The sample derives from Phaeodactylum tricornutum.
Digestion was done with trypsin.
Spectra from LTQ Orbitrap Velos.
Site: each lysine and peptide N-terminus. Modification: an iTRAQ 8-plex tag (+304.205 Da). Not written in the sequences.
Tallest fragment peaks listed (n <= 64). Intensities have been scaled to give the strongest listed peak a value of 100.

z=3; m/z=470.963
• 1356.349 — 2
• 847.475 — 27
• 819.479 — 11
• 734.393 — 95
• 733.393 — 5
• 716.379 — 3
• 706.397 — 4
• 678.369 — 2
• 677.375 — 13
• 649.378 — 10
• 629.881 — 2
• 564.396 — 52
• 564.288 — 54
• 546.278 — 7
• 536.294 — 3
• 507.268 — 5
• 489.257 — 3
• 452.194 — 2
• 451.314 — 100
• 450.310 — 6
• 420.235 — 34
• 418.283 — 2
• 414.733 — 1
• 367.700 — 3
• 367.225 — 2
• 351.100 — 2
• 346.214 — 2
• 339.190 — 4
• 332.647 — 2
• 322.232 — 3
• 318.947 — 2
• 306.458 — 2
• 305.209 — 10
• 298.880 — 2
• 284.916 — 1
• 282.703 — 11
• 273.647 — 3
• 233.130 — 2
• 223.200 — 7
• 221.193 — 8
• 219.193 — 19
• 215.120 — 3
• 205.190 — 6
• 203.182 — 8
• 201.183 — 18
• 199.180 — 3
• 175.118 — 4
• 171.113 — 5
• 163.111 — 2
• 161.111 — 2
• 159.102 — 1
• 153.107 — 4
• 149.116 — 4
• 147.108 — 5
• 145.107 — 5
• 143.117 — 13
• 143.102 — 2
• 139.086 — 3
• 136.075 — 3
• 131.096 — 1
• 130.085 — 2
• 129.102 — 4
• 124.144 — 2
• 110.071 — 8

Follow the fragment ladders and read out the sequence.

Precursor record: m/z 470.963 | charge 3+ | neutral mass 1409.867 Da.

b fragments, read from the N-terminus, starting with one proton (1.007):
b1 420.235: +419.228 = maybe D, after taking off the terminal +304.21
b2 507.268: +87.033 = S
b3 564.288: +57.020 = G
b4 677.375: +113.087 = L/I
b5 734.393: +57.018 = G
b6 847.475: +113.082 = L/I
The gap from the last b ion to the whole peptide (MH+, less water) is 545.39, which corresponds to a mass that would fit K(+304.21) + L/I

Combined: <419.228>SGLGL<545.39>. These steps give only the mass of each gap. Any L could be I.

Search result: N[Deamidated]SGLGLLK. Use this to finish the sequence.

419.228: [iTRAQ8plex]-N[Deamidated], 419.232 by calculation
545.39: LK[iTRAQ8plex], 545.384 by calculation
Whole peptide: calculated 1409.870 Da, measured 1409.867.

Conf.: 99%
Interpreted peaks:
* 451.314 = y1
* 734.393 = b5
* 564.288 = b3
* 564.396 = y2
* 420.235 = b1
* 847.475 = b6
* 143.117 = internal-GL-CO
* 677.375 = b4
* 819.479 = a6
* 282.703 = y2²⁺
* 649.378 = a4
* 305.209 = tag ion
* 546.278 = b3-H2O
* 507.268 = b2
* 171.113 = internal-GL
* 706.397 = a5
* 489.257 = b2-H2O
* 716.379 = b5-H2O
* 536.294 = a3